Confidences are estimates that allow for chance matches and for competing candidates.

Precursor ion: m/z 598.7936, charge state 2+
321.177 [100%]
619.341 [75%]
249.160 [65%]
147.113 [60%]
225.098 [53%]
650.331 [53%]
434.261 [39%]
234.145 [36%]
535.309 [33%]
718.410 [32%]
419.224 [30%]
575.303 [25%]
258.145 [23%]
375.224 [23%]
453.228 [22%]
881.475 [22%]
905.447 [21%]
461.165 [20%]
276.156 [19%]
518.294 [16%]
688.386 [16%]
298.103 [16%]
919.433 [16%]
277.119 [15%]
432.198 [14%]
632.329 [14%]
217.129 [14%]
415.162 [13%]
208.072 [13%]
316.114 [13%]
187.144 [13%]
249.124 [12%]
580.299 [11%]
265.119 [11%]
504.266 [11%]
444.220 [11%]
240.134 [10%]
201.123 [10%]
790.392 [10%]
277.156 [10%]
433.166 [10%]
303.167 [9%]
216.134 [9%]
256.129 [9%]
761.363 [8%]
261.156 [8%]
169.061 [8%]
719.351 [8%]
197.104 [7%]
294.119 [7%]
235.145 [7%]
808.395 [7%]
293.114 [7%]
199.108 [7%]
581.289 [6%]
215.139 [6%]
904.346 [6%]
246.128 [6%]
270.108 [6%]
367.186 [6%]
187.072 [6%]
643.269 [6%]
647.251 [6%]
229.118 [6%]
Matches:
1) EGEYVTVGTNK 0.99
Mods: none
Elemental formula: C51H81N13O20
Calculated mass: 1195.5721 Da
Mass error: +0.5 ppm
Cleavages seen: 8 of 10
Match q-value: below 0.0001
Taxon: Bos taurus
Assignments: y1 = 147.113, y2 = 261.156, y4 = 419.224, y5 = 518.294, y6 = 619.341, y7 = 718.410, y8 = 881.475, b2 = 187.072, b3 = 316.114, b2-H2O = 169.061, b3-H2O = 298.103, b4-H2O = 461.165, internal-TVG-H2O = 240.134, internal-TVG = 258.145

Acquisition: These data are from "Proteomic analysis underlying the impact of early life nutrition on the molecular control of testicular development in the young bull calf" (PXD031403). The sample is from Bos taurus. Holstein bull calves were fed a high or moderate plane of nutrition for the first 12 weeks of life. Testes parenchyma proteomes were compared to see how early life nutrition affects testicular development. Recorded for this sample: material: testes parenchyma. Digestion of the proteins employed trypsin. Spectra were acquired by HCD fragmentation; the instrument was Q Exactive.